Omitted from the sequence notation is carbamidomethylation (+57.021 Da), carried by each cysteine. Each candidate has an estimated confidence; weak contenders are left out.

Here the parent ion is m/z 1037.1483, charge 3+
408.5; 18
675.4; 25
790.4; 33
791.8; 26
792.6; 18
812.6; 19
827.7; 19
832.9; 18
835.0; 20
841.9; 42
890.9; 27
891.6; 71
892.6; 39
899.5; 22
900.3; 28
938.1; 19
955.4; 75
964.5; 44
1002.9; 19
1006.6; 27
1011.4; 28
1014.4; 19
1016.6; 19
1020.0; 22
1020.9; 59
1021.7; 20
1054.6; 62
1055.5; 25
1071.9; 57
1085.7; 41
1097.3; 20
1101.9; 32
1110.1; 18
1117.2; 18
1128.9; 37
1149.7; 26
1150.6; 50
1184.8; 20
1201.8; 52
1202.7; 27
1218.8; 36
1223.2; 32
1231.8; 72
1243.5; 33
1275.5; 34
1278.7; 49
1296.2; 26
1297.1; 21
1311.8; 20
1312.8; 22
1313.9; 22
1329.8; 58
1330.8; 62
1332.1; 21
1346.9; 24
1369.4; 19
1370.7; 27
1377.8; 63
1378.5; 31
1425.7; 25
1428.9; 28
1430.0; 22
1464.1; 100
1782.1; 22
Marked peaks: 675.4 -> y6 | 790.4 -> y7 +D | 891.6 -> y8 +T | 1054.6 -> y9 +Y | 1201.8 -> y10 +F | 1329.8 -> y11 +Q | 1428.9 -> y12 +V | 899.5 -> y15++ +NRV | 964.5 -> y16++ +E | 1020.9 -> y17++ +I | 1149.7 -> y19++ +EE | 812.6 -> b7 | 955.4 -> b16++ | 1110.1 -> b18++ +FY | 1332.1 -> b22++ | 1184.8 -> y10-NH3 | 1311.8 -> y11-H2O | 1312.8 -> b11 or y11-NH3 | 892.6 -> y8 isotope | 1055.5 -> y9 isotope | 1202.7 -> y10 isotope | 1430.0 -> y12 isotope
Match: ALGDYEYEEIENRVVQFYTDLNTDGR, 99%
Mods: none | Monoisotopic mass: 3108.4312 Da | Backbone bonds with an ion: 12 of 25 | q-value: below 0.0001 | Source protein: Probable DNA-directed RNA polymerase subunit delta (rpoE, A6QIX2) | Residues: 42-67 | Order taken from the database: A1-Y7, N12-V14, L21-N22, T23-R26

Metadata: Organism(s): Staphylococcus aureus subsp. aureus str. Newman. Experimental condition: strain: Newman; material: cells; medium: chemically defined medium without methionine; treatment: methionine addition after methionine deprivation; dose: 10 mM methionine; time: 60 min after methionine addition; method: Orbitrap Elite, label-free. The digest was prepared with trypsin. Dissociation method: CID. Fragment masses are of low resolution, good to about 0.5 m/z.